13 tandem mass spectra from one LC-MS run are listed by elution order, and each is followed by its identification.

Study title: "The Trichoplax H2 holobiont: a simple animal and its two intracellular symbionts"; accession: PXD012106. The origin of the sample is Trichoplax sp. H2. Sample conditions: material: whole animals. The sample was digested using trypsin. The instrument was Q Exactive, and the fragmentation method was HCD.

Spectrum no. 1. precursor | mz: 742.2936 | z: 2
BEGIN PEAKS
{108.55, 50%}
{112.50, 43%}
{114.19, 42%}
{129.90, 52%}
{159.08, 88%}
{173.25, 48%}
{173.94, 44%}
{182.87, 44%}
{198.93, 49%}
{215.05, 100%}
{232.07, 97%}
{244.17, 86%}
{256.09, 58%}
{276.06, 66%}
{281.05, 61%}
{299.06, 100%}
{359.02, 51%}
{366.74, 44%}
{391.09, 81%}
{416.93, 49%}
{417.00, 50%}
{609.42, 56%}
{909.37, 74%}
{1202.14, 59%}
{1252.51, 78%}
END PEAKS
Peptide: AC(cam)DDIDEC(cam)FNPK - good, 90%
Monoisotopic mass: 1482.5755 Da | Matched intensity: 27%
Peak labels:
m/z 232.07: b2
m/z 244.17: y2
m/z 391.09: internal C(cam)DD
m/z 909.37: y7
m/z 1252.51: y10

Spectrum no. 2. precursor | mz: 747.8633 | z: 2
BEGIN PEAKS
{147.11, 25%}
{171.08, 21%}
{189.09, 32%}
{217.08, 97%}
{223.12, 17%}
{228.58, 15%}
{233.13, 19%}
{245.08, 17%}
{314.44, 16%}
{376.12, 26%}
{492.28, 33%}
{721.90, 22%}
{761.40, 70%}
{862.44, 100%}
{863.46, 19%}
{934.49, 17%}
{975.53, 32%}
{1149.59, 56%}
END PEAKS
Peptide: TDESSLTGESDLIK - good, 90%
Monoisotopic mass: 1493.7097 Da | Matched intensity: 68%
Peak labels:
m/z 147.11: y1
m/z 189.09: a2
m/z 217.08: b2
m/z 245.08: internal DE
m/z 761.40: y7
m/z 862.44: y8
m/z 975.53: y9
m/z 1149.59: y11

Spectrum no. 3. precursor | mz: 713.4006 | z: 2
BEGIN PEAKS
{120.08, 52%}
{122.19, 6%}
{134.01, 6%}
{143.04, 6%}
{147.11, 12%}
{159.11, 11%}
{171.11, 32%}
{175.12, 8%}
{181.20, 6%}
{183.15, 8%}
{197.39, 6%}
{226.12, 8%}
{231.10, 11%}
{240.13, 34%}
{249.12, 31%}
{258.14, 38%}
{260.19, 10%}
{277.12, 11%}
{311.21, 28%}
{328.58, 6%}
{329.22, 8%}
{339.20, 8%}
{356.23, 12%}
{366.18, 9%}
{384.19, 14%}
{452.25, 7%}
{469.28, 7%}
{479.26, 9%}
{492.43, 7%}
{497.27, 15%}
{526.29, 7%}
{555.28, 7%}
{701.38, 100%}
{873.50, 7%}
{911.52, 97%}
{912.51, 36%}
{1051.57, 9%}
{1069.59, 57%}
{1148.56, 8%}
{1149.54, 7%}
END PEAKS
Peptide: IGSVGTPIPNTELK - firm, 99%
Monoisotopic mass: 1424.7875 Da | Matched intensity: 57%
Peak labels:
m/z 147.11: y1
m/z 171.11: b2
m/z 231.10: internal TE
m/z 240.13: b3-H2O
m/z 258.14: b3
m/z 260.19: y2
m/z 339.20: b4-H2O
m/z 497.27: b6-H2O
m/z 526.29: y10-H2O++
m/z 555.28: internal PNTEL
m/z 701.38: y6
m/z 911.52: y8
m/z 1051.57: y10-H2O
m/z 1069.59: y10

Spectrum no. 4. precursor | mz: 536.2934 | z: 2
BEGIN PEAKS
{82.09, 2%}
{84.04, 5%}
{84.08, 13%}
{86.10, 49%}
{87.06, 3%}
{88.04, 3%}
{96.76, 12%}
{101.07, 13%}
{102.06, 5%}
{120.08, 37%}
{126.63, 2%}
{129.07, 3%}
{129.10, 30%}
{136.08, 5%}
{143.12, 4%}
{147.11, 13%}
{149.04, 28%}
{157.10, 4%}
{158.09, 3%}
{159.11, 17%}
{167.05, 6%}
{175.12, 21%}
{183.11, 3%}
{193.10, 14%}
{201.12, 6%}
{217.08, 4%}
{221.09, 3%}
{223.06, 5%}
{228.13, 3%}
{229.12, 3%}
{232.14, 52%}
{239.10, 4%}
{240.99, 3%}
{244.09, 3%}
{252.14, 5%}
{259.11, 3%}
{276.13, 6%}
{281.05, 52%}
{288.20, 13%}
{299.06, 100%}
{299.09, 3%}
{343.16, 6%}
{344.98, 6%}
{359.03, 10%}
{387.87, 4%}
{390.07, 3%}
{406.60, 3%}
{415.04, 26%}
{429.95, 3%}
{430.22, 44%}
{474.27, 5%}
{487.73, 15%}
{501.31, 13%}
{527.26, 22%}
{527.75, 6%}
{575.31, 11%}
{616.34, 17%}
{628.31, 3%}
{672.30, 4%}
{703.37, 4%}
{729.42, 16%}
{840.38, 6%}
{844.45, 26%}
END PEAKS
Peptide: AGVDLDVNLR - firm, 99%
Monoisotopic mass: 1070.5720 Da | Matched intensity: 23%
Peak labels:
m/z 86.10: imm. L/I
m/z 87.06: imm. N
m/z 88.04: imm. D
m/z 101.07: a2
m/z 129.07: b2
m/z 158.09: y1-NH3
m/z 175.12: y1
m/z 228.13: b3
m/z 288.20: y2
m/z 343.16: b4
m/z 501.31: y4
m/z 616.34: y5
m/z 729.42: y6
m/z 844.45: y7

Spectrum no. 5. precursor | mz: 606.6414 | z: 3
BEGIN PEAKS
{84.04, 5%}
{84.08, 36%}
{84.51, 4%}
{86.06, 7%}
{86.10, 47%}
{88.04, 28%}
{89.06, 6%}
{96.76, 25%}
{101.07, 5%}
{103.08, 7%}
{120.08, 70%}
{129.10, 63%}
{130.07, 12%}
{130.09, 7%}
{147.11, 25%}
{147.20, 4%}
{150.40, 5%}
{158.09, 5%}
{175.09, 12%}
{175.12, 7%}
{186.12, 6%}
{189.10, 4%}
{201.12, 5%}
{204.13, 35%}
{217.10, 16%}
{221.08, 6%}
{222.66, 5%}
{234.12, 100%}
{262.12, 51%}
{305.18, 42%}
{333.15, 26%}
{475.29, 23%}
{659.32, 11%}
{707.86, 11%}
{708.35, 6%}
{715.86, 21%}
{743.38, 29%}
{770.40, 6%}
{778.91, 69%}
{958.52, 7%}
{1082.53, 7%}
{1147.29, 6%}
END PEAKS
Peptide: NFAANADRPAVTDGITGK - good, 90%
Monoisotopic mass: 1816.9068 Da | Matched intensity: 78%
Peak labels:
m/z 84.08: imm. K-NH3
m/z 86.10: imm. L/I
m/z 88.04: imm. D
m/z 120.08: imm. F
m/z 129.10: y1-H2O
m/z 130.09: y1-NH3
m/z 147.11: y1
m/z 186.12: y2-H2O
m/z 201.12: y4-NH3++
m/z 204.13: y2
m/z 234.12: a2
m/z 262.12: b2
m/z 305.18: y3
m/z 333.15: b3
m/z 475.29: y5
m/z 707.86: y14++
m/z 743.38: y15++
m/z 778.91: y16++
m/z 958.52: y10

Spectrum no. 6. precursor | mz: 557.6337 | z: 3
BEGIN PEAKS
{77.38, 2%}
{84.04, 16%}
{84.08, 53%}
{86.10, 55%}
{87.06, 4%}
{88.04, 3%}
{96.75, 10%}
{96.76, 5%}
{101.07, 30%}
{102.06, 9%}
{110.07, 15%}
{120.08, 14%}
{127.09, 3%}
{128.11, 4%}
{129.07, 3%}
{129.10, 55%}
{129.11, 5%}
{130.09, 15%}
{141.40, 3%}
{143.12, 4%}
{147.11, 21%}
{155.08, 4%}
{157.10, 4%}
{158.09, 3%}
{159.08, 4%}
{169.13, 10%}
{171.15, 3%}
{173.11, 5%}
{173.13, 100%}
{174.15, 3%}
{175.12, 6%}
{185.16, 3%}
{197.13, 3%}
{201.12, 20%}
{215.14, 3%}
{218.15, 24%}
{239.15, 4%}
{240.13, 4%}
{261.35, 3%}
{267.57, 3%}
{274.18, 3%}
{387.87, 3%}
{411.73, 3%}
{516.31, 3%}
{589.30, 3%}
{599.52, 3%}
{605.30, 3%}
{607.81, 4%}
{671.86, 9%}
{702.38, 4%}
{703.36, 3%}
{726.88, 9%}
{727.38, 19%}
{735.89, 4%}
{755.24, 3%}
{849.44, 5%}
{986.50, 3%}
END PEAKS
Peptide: TVQKVEHFLQNEAK - firm, 99%
Monoisotopic mass: 1669.8788 Da | Matched intensity: 79%
Peak labels:
m/z 84.04: imm. E-H2O
m/z 84.08: imm. K-NH3
m/z 86.10: imm. L/I
m/z 87.06: imm. N
m/z 101.07: imm. Q
m/z 102.06: imm. E
m/z 110.07: imm. H
m/z 120.08: imm. F
m/z 129.10: y1-H2O
m/z 130.09: y1-NH3
m/z 147.11: y1
m/z 173.13: a2
m/z 201.12: b2
m/z 218.15: y2
m/z 411.73: b7++
m/z 589.30: y5
m/z 607.81: y10++
m/z 671.86: y11++
m/z 702.38: y6
m/z 726.88: y12-H2O++
m/z 727.38: b12++
m/z 735.89: y12++
m/z 849.44: y7
m/z 986.50: y8

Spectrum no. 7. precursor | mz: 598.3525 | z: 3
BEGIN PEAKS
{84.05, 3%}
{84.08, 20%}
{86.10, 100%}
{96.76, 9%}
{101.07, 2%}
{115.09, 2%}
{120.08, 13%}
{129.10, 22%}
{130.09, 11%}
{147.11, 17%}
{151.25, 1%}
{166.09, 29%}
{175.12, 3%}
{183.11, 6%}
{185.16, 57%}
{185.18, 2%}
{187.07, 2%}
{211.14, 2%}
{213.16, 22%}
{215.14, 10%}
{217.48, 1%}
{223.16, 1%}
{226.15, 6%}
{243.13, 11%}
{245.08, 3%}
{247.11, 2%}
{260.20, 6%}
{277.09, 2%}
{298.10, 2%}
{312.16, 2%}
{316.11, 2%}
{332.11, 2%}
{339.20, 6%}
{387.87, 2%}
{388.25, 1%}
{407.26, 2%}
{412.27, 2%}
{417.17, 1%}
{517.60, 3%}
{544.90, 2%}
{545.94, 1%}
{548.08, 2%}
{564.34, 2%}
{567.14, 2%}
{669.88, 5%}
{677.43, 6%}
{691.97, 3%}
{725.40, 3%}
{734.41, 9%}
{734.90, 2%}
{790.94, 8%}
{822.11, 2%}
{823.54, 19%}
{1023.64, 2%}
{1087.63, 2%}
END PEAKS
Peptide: IVIEADESLPKPIQIK - firm, 99%
Monoisotopic mass: 1792.0346 Da | Matched intensity: 78%
Peak labels:
m/z 84.05: imm. E-H2O
m/z 84.08: imm. K-NH3
m/z 86.10: imm. L/I
m/z 101.07: imm. Q
m/z 129.10: y1-H2O
m/z 130.09: y1-NH3
m/z 147.11: y1
m/z 185.16: a2
m/z 187.07: internal AD
m/z 211.14: internal LP
m/z 213.16: b2
m/z 215.14: internal IE-CO
m/z 226.15: internal PK
m/z 243.13: internal IE
m/z 245.08: internal DE
m/z 260.20: y2
m/z 298.10: internal EAD-H2O
m/z 316.11: internal EAD
m/z 332.11: internal DES
m/z 339.20: internal PIQ
m/z 388.25: y3
m/z 412.27: y7++
m/z 669.88: y12++
m/z 677.43: internal PKPIQI
m/z 725.40: y13-H2O++
m/z 734.41: y13++
m/z 790.94: y14++
m/z 823.54: y7
m/z 1023.64: y9

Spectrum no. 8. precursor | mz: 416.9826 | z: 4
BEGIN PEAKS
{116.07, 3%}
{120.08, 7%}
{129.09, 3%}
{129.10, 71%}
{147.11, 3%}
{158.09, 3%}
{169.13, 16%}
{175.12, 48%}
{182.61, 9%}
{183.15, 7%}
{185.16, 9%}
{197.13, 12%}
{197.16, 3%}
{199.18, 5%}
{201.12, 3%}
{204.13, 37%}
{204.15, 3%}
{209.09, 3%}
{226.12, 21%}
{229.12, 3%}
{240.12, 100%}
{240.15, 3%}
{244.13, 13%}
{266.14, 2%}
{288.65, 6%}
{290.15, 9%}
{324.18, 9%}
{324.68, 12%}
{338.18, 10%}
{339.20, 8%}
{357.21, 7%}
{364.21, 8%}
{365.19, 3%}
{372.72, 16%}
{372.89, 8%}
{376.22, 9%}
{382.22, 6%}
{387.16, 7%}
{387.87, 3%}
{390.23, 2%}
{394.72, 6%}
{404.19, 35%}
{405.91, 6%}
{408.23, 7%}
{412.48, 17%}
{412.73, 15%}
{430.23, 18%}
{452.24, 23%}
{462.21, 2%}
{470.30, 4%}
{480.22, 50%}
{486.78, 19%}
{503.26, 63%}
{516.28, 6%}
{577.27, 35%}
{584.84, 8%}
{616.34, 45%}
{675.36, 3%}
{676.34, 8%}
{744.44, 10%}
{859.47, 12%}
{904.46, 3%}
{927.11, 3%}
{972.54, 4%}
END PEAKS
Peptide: QPRDPVLDKLVNDR - firm, 99%
Monoisotopic mass: 1663.9006 Da | Matched intensity: 75%
Peak labels:
m/z 158.09: y1-NH3
m/z 169.13: internal PV-CO
m/z 175.12: y1
m/z 182.61: b3-H2O++
m/z 197.13: internal PV
m/z 201.12: internal LD-CO
m/z 209.09: b2-NH3
m/z 226.12: b2
m/z 229.12: internal LD
m/z 240.12: b4-H2O++
m/z 244.13: internal DK
m/z 288.65: b5-H2O++
m/z 290.15: y2
m/z 338.18: b6-H2O++
m/z 357.21: internal LDK
m/z 364.21: b3-H2O
m/z 365.19: b3-NH3
m/z 372.72: y6++
m/z 382.22: b3
m/z 387.16: y3-NH3
m/z 390.23: y10+++
m/z 394.72: b7-H2O++
m/z 404.19: y3
m/z 412.48: parent-H2O++++
m/z 412.73: parent-NH3++++
m/z 430.23: y7++
m/z 452.24: b8-H2O++
m/z 470.30: internal LDKL
m/z 480.22: b4-NH3
m/z 486.78: y8++
m/z 503.26: y4
m/z 516.28: b9-H2O++
m/z 577.27: b5-NH3
m/z 584.84: y10++
m/z 616.34: y5
m/z 675.36: b6-H2O
m/z 676.34: b6-NH3
m/z 744.44: y6
m/z 859.47: y7
m/z 972.54: y8

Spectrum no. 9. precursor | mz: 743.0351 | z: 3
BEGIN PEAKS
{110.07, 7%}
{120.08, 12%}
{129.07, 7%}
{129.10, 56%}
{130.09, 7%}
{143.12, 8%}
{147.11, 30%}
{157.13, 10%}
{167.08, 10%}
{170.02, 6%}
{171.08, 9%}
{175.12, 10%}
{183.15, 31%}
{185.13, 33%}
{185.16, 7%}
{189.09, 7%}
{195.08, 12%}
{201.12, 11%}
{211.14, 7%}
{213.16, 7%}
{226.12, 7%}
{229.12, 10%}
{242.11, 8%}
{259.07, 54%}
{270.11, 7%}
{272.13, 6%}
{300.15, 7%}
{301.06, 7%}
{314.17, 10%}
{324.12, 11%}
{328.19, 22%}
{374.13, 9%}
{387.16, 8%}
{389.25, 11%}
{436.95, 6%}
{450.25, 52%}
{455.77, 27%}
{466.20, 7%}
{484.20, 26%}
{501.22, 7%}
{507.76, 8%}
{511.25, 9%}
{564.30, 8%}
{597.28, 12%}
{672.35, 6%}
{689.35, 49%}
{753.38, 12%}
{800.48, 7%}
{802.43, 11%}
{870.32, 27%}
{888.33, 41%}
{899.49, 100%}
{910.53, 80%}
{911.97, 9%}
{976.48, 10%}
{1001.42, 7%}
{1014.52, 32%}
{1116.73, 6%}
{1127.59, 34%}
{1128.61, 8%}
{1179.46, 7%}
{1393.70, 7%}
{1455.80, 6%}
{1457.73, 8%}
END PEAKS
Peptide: QM(ox)EPDGVDLVLDPLGAGDNKK - firm, 99%
Monoisotopic mass: 2226.0838 Da | Matched intensity: 64%
Peak labels:
m/z 129.07: internal GA
m/z 129.10: y1-H2O
m/z 130.09: y1-NH3
m/z 147.11: y1
m/z 183.15: internal PL-CO
m/z 185.16: internal LV-CO
m/z 201.12: internal DL-CO
m/z 211.14: internal PL
m/z 213.16: internal LV
m/z 229.12: internal DL
m/z 259.07: b2-NH3
m/z 270.11: internal PDG
m/z 328.19: internal VDL
m/z 374.13: internal M(ox)EP
m/z 389.25: y3
m/z 450.25: y9++
m/z 484.20: internal PDGVD
m/z 507.76: y10++
m/z 511.25: internal PLGAGD
m/z 564.30: y11++
m/z 597.28: internal PDGVDL
m/z 689.35: y7
m/z 802.43: y8
m/z 870.32: b8-H2O
m/z 888.33: b8
m/z 899.49: y9
m/z 911.97: y18++
m/z 1001.42: b9
m/z 1014.52: y10
m/z 1127.59: y11

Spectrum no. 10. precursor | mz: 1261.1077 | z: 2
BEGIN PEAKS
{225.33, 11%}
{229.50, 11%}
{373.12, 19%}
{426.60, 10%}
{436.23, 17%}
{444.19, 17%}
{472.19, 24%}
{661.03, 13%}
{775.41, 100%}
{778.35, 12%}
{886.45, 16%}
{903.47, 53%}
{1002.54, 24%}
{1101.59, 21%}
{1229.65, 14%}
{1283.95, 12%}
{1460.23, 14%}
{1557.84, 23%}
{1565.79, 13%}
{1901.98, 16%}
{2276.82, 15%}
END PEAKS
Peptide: EM(ox)NVMDDITNLQVVQPIENFR - good, 90%
Monoisotopic mass: 2520.1989 Da | Matched intensity: 68%
Peak labels:
m/z 373.12: b3-H2O
m/z 436.23: y3
m/z 472.19: b4-H2O
m/z 775.41: y6
m/z 886.45: y7-NH3
m/z 903.47: y7
m/z 1002.54: y8
m/z 1101.59: y9
m/z 1229.65: y10
m/z 1557.84: y13

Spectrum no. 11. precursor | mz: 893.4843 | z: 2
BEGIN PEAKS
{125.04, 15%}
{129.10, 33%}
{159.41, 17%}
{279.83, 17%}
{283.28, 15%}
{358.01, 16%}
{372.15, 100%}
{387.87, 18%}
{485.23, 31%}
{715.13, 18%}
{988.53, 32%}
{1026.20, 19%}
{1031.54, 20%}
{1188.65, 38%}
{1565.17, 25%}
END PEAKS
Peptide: NEQLLSLELDITELR - good, 90%
Monoisotopic mass: 1784.9520 Da | Matched intensity: 49%
Peak labels:
m/z 372.15: b3
m/z 485.23: b4
m/z 988.53: y8
m/z 1188.65: y10

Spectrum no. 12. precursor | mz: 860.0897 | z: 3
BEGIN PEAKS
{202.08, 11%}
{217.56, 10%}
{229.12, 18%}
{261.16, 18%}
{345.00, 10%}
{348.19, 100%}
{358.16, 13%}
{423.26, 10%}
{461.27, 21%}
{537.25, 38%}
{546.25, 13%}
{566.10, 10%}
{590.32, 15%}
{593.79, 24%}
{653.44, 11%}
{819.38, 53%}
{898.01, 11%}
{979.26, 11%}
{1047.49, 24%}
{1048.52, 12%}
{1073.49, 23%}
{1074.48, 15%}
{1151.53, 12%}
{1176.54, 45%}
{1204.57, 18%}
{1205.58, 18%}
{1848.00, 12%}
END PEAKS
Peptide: LGIQNSDEFSLVVEEVNDEISNK - good, 90%
Monoisotopic mass: 2577.2446 Da | Matched intensity: 68%
Peak labels:
m/z 202.08: internal NS
m/z 229.12: internal VE
m/z 261.16: y2
m/z 348.19: y3
m/z 358.16: internal VEE
m/z 461.27: y4
m/z 590.32: y5
m/z 819.38: y7
m/z 1047.49: y9
m/z 1073.49: b10-H2O
m/z 1074.48: b10-NH3
m/z 1176.54: y10
m/z 1204.57: b11
m/z 1205.58: b11 isotope

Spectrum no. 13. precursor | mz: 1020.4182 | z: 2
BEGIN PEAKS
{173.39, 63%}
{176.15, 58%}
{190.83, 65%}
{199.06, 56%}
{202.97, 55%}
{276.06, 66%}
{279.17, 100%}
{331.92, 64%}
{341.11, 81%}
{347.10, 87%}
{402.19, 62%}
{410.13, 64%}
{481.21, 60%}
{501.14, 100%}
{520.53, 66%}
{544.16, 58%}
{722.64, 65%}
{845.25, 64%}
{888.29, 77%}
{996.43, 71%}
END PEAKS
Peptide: (pyro)-QGGDC(cam)VQC(cam)LVEWC(cam)DAFL - good, 90%
Monoisotopic mass: 2038.8223 Da | Matched intensity: 32%
Peak labels:
m/z 279.17: y2
m/z 341.11: b4
m/z 347.10: internal C(cam)DA
m/z 501.14: b5
m/z 888.29: b8